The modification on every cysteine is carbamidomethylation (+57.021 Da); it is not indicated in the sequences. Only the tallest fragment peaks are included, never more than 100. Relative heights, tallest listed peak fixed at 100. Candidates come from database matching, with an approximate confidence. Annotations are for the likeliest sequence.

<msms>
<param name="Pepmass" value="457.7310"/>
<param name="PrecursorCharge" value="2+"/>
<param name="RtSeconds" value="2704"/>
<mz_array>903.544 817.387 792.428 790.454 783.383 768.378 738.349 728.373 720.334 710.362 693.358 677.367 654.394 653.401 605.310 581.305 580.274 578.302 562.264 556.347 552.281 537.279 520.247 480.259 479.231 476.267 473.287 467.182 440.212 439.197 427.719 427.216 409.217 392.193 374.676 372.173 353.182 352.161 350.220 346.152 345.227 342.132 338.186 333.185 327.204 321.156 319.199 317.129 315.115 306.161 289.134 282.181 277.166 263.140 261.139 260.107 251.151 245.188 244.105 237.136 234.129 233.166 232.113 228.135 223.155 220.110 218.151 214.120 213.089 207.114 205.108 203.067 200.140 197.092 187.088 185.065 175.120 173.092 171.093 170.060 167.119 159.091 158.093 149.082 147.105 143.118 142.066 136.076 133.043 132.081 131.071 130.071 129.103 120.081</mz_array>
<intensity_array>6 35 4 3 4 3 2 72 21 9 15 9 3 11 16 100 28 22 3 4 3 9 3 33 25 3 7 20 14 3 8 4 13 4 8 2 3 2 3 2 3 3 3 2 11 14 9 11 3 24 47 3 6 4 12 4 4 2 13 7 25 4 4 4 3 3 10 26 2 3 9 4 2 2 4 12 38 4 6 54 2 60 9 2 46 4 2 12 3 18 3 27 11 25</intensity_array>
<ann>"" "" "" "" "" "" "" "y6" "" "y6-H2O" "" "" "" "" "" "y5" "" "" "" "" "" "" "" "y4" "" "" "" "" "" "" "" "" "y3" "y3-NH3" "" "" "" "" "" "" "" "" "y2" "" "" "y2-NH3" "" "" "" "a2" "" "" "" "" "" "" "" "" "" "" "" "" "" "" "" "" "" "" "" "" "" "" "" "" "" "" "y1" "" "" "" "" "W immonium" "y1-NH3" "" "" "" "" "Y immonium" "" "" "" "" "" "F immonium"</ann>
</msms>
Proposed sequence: WFTAAYR
Chance of being right: 0.99
Mods: none | Molecular formula: C45H59N11O10 | Calculated monoisotopic mass: 913.4446 Da | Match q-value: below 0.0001 | Protein: PcaL, 3-oxoadipate enol-lactone hydrolase (pcaL, Q578D5) | Neutral mass: 913.447 Da
Probably co-isolated: DDVHLLVVCTAK/3 at m/z 457.24, with 218.151 (y2) | 319.199 (y3) | 479.231 (y4) | 578.302 (y5) | 580.274 (b5) | 677.367 (y6) | 693.358 (b6) | 790.454 (y7) | 792.428 (b7)

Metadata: Organism of origin: Brucella abortus. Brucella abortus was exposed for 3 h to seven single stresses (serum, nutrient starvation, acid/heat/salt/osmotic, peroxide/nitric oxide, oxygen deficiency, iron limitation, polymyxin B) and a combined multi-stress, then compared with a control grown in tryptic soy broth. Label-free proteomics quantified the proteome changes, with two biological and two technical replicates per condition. The sample: strain: 104-M; material: cells. The protein sample was treated with trypsin for digestion. The measurements were made on Q Exactive.